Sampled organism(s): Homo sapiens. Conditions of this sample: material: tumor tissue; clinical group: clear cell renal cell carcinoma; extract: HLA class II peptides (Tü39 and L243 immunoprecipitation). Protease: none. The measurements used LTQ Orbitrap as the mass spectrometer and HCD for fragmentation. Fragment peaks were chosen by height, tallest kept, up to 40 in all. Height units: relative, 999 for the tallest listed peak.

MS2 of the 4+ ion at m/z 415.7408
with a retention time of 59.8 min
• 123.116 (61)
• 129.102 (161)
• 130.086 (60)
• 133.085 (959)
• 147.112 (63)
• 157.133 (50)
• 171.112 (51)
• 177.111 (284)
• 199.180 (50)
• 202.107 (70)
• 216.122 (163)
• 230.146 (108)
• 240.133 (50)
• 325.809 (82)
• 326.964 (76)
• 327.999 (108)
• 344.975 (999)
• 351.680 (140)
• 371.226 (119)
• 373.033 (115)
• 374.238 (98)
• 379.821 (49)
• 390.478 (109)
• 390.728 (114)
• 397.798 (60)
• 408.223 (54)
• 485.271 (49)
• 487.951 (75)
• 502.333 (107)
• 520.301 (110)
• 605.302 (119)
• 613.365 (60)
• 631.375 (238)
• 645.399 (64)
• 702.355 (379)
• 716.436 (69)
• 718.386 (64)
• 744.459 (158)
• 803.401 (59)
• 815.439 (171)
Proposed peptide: TPTRFAEIIEKNLK
Conf.: 0.99
Modified residues: none; Precursor mass error: -0.9 ppm; Intensity explained: 24%; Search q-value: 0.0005; Source protein: Cytosol aminopeptidase (LAP3, P28838)
Annotated peaks: 129.102 [y1-H2O], 130.086 [y1-NH3], 147.112 [y1], 171.112 [a2], 374.238 [y3], 390.478 [y13++++], 390.728 [y13++++ isotope], 487.951 [y12+++], 502.333 [y4], 520.301 [y13+++], 613.365 [y5-H2O], 631.375 [y5], 744.459 [y6], 803.401 [b7]